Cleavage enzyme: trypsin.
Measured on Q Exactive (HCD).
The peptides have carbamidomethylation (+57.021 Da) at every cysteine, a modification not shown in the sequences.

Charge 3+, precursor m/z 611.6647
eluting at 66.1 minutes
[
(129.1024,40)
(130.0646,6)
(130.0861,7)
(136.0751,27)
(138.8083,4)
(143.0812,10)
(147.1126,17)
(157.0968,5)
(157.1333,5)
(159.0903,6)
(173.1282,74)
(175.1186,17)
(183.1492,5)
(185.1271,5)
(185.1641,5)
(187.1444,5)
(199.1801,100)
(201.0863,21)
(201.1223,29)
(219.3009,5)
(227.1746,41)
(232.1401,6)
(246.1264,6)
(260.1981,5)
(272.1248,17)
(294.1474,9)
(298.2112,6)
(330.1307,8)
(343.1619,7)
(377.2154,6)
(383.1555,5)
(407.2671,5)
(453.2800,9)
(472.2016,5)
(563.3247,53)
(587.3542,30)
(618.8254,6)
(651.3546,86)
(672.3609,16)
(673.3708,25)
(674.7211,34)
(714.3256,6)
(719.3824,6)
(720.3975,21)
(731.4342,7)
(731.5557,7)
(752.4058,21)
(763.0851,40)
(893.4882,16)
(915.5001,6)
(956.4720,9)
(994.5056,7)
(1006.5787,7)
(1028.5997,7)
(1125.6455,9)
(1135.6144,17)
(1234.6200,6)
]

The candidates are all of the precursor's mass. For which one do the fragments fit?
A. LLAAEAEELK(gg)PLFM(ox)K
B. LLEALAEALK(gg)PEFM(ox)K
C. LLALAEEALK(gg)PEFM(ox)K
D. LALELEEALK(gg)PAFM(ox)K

A fits best. How many b and y ions match? 8 for A, 3 for B, 4 for C and 4 for D.

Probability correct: 0.99
Fragment annotation:
- 129.1024: y1-H2O
- 130.0861: y1-NH3
- 147.1126: y1
- 199.1801: a2
- 227.1746: b2
- 272.1248: internal-AAE
- 294.1474: y2
- 298.2112: b3
- 330.1307: internal-EAE
- 343.1619: internal-AAEA
- 377.2154: y3-CH4SO
- 453.2800: internal-LK(gg)P
- 587.3542: y5-CH4SO
- 651.3546: y5
- 893.4882: y6
- 1006.5787: y7
- 1135.6144: y8